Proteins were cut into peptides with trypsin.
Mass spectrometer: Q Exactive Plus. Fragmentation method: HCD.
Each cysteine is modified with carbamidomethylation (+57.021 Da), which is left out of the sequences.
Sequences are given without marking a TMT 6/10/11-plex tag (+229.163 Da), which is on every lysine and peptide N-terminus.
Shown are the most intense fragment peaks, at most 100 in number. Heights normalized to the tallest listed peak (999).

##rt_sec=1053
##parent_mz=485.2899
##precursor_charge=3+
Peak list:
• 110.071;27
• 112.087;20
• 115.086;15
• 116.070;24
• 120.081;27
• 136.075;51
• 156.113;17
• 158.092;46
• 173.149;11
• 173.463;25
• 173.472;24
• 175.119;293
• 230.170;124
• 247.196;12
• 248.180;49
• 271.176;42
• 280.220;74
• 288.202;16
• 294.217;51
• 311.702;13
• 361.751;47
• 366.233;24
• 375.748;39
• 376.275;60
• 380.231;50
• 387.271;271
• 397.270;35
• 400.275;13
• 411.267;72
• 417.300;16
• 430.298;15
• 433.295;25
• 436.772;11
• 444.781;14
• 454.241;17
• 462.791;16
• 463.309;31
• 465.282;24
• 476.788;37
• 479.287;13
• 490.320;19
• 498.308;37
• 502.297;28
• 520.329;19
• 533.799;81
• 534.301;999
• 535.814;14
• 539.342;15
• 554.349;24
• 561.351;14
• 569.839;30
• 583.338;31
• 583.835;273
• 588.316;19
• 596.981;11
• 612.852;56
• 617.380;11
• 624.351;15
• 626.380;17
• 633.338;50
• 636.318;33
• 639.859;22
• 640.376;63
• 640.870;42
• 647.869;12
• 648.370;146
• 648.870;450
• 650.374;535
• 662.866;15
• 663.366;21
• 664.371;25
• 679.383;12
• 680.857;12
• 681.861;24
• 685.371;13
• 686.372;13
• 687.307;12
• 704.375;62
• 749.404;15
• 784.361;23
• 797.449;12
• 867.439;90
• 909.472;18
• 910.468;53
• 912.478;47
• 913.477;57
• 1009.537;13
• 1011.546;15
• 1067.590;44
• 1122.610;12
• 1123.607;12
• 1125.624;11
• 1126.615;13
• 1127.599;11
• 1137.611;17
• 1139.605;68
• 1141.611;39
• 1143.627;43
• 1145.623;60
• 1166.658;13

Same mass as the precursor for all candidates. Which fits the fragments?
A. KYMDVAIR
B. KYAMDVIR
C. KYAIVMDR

KYAMDVIR, listed as B.

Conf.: 99%
Marked peaks:
ion	m/z
imm. R-NH3	112.087
imm. Y	136.075
y1-NH3	158.092
y1	175.119
tag ion	230.170
y2-NH3	271.176
y2	288.202
b1(2+)	294.217
b2(2+)	375.748
y3	387.271
b3(2+)	411.267
b4(2+)	476.788
precursor-H2O(3+)	479.287
y4	502.297
b5(2+)	534.301
b6(2+)	583.835
y5	633.338
b7(2+)	640.376
y6	704.375
y7	867.439
b5	1067.590
b6	1166.658